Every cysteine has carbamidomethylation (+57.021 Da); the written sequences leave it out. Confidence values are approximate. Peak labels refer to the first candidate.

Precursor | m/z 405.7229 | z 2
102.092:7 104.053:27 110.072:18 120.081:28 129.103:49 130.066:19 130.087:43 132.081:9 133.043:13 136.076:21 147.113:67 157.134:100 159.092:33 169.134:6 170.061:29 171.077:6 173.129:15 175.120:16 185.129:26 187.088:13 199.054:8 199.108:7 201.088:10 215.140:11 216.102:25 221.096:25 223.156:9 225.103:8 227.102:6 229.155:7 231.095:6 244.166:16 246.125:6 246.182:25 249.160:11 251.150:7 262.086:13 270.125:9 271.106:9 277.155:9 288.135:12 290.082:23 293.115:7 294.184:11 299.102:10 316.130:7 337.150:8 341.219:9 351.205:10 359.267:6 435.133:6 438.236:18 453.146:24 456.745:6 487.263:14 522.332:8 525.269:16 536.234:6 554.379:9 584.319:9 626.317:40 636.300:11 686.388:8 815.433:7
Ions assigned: 147.11 (y1); 294.18 (y2); 351.21 (y3); 438.24 (y4); 525.27 (y5); 626.32 (y6); 185.13 (b2); 129.10 (y1-H2O); 130.09 (y1-NH3); 277.16 (y2-NH3); 157.13 (a2); 120.08 (F immonium)
Top candidate: ALTSSGFK, probability 0.99
Cleavages seen: 6 of 7
Organism: Arabidopsis thaliana
Measured neutral mass: 809.431 Da
Order taken from the database: A1-L2

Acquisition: This one is from Arabidopsis thaliana. Conditions of this sample: strain: T87 cell line; material: cultured cells; genotype: stably expressing 3xFLAG-10xHis-NRPE1 and GFP; extract: anti-FLAG affinity purified Pol V complex; medium: JPL3 medium. Enzyme used for proteolysis: trypsin. For these measurements the instrument was Q Exactive and fragmentation was done by HCD.